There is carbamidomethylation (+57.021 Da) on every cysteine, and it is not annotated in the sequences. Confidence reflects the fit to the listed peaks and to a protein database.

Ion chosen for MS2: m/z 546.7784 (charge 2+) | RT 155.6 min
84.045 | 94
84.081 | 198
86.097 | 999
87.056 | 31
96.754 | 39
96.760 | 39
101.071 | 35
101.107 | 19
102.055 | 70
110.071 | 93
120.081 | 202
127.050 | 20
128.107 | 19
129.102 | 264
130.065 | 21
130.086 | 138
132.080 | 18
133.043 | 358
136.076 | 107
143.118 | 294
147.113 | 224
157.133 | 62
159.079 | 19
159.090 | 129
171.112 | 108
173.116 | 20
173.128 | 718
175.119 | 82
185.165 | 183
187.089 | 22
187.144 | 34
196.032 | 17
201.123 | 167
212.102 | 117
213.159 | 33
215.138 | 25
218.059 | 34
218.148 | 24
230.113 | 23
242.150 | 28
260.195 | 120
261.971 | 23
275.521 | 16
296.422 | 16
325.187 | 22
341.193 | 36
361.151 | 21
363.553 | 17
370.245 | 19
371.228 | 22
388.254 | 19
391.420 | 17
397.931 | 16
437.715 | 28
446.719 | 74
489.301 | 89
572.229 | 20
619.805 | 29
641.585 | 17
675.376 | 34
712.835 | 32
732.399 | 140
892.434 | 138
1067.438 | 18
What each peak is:
m/z 84.045: imm. Q-NH3
m/z 84.081: imm. K-NH3
m/z 86.097: imm. L/I
m/z 101.071: imm. Q
m/z 101.107: imm. K
m/z 129.102: y1-H2O
m/z 130.086: y1-NH3
m/z 133.043: imm. C(cam)
m/z 147.113: y1
m/z 159.090: imm. W
m/z 173.128: a2
m/z 201.123: b2
m/z 212.102: internal TQ-H2O
m/z 218.059: internal CG
m/z 230.113: internal TQ
m/z 242.150: internal QL
m/z 260.195: y2
m/z 361.151: b3
m/z 370.245: y3-H2O
m/z 371.228: y3-NH3
m/z 388.254: y3
m/z 437.715: y7-H2O++
m/z 446.719: y7++
m/z 489.301: y4
m/z 675.376: y5
m/z 732.399: y6
m/z 892.434: y7
Candidate: SLCGWTQLK [99%]
Chemical formula: C48H77N13O14S
Monoisotopic mass: 1091.5434 Da
Matched intensity: 70%
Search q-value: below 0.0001
Protein: MAM domain-containing protein (TRIADDRAFT_59475, B3S5U1)
Location: 2099-2107
Observed mass: 1091.542 Da
Order not fixed by the main ion series: S1-L2

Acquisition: The sample was prepared from Trichoplax sp. H2. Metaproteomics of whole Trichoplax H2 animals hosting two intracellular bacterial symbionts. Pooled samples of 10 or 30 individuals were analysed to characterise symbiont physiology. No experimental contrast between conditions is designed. Conditions of this sample: material: whole animals. The peptides result from digestion with trypsin. Fragment spectra were generated by HCD and measured on Q Exactive.